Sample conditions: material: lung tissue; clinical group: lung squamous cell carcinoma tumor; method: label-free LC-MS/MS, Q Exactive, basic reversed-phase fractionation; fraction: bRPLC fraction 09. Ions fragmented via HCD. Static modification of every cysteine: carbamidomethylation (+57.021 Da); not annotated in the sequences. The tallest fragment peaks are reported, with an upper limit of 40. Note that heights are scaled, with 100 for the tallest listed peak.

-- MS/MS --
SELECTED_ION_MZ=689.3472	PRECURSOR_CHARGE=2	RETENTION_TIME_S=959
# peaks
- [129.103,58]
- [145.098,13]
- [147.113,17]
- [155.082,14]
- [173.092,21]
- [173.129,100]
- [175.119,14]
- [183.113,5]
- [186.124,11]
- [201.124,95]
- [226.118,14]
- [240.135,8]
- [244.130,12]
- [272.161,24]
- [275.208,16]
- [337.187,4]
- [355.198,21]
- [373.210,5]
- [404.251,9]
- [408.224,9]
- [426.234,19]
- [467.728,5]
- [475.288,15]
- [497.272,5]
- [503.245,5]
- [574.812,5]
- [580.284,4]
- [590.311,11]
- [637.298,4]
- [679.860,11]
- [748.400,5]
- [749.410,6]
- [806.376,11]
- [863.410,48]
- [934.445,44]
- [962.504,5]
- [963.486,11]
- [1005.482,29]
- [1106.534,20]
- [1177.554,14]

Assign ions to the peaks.
m/z 129.10: y1-H2O
m/z 145.10: internal AT-CO
m/z 147.11: y1
m/z 155.08: internal AT-H2O
m/z 173.09: internal AT
m/z 173.13: a2
m/z 183.11: b2-H2O
m/z 201.12: b2
m/z 226.12: internal ATA-H2O
m/z 244.13: internal ATA
m/z 272.16: b3
m/z 275.21: y2
m/z 355.20: b4-H2O
m/z 373.21: b4
m/z 404.25: y3
m/z 426.23: b5-H2O
m/z 467.73: y9^2
m/z 475.29: y4
m/z 497.27: b6-H2O
m/z 503.25: y10^2
m/z 580.28: y12-H2O^2
m/z 590.31: y5
m/z 863.41: y8
m/z 934.45: y9
m/z 1005.48: y10
m/z 1106.53: y11

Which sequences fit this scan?
SLATAAGSEDAEKK [99%]

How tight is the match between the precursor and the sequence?
Theoretical m/z = 689.3464, thus error = +1.1 ppm.

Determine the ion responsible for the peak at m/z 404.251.
That peak, m/z 404.251, is y3: the last 3 residues (EKK), charge 1+.

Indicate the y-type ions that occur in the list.
y1, y2, y3, y4, y5, y8, y9, y10 and y11.

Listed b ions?
b2, b3 and b4.